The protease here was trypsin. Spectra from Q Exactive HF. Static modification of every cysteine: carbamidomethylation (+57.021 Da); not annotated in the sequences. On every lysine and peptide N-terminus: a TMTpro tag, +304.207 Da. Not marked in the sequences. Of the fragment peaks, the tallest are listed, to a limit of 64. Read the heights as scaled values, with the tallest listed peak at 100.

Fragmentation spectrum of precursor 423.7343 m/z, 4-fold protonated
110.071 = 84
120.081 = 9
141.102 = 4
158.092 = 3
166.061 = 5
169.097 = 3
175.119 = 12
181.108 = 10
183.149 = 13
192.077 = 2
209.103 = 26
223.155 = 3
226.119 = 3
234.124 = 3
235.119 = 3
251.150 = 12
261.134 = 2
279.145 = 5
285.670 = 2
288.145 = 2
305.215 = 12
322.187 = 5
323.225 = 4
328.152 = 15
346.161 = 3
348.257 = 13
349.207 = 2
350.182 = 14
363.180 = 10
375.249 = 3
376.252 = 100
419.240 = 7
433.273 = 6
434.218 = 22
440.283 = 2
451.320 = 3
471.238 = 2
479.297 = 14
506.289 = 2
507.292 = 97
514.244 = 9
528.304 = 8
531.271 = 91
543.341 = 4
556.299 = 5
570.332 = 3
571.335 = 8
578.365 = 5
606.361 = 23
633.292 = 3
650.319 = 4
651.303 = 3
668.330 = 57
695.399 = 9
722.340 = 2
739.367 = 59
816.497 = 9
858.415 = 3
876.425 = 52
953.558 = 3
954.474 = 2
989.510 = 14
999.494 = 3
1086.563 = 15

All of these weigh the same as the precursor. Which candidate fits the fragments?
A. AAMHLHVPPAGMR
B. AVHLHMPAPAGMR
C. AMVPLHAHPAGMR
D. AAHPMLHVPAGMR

C

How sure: 0.99
What each peak is:
175.12 y1 +R
363.18 y3 +GM
434.22 y4 +A
531.27 y5 +P
668.33 y6 +H
739.37 y7 +A
876.43 y8 +H
989.51 y9 +L
1086.56 y10 +P
376.25 b1 +A
507.29 b2 +M
606.36 b3 +V
816.50 b5 +PL
953.56 b6 +H
158.09 y1-NH3
514.24 y5-NH3
651.30 y6-NH3
722.34 y7-NH3
348.26 a1
479.30 a2
578.37 a3
141.10 internal PA-CO
169.10 internal PA
181.11 internal HA-CO
209.10 internal HA
223.16 internal LH-CO
226.12 internal PAG
235.12 internal HP
251.15 internal LH
322.19 internal LHA
346.16 internal HAH
419.24 internal PLHA
556.30 internal PLHAH
110.07 Imm-H
305.22 cleaved tag